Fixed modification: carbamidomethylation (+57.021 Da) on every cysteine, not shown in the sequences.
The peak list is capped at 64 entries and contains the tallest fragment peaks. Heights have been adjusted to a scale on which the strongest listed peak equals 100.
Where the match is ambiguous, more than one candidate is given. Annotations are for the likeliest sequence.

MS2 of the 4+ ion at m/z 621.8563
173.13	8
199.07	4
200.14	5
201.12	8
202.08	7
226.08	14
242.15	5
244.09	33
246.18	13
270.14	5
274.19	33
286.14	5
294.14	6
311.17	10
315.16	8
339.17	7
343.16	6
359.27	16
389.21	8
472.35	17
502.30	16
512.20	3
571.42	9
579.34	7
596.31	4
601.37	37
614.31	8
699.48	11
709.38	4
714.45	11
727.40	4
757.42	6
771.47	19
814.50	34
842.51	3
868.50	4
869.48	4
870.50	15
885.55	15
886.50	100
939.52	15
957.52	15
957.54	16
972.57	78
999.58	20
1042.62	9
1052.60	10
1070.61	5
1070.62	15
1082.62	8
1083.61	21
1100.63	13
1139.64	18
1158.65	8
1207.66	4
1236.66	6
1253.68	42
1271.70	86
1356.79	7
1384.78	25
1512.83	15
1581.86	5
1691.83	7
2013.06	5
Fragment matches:
* 246.18 = y2
* 359.27 = y3
* 472.35 = y4
* 571.42 = y5
* 699.48 = y6
* 814.50 = y7
* 885.55 = y8
* 972.57 = y9
* 1100.63 = y10
* 757.42 = b7
* 870.50 = b8
* 957.54 = b9
* 1070.62 = b10
* 1271.70 = b12
* 1384.78 = b13
* 1512.83 = b14
* 2013.06 = b19
* 709.38 = b20³⁺
* 1082.62 = y10-H2O
* 1083.61 = y10-NH3
* 939.52 = b9-H2O
* 1052.60 = b10-H2O
* 1139.64 = b11-H2O
* 1253.68 = b12-H2O
* 1581.86 = b15-H2O
* 842.51 = a8
* 1042.62 = a10
* 1356.79 = a13
* 173.13 = int LS-CO
* 201.12 = int LS
* 202.08 = int SN
* 242.15 = int LQ
* 244.09 = int DQ
* 315.16 = int ISN
* 343.16 = int DQV
Match: KKVGNTELSISNLQSADQVLLVK (0.99)
Mods: none; Molecular formula: C108H190N30O36; Theoretical neutral mass: 2483.3959 Da; Explained intensity: 62%; Bond coverage: 14 of 22; Order not shown by the fragments: K1-E7, S11-N12, V22-K23

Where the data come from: Sample from Flavobacterium johnsoniae. Conditions of this sample: strain: CJ1827 (streptomycin-resistant derivative of ATCC 17061); material: cell lysate; medium: Casitone Yeast Extract (CYE); extract: anti-GFP co-immunoprecipitation after DSSO cross-linking. Digestion of the proteins employed trypsin. MS/MS acquired on Q Exactive Plus. Peaks come from MaxQuant's processed lists, in which most multiply charged fragments are given as 1+.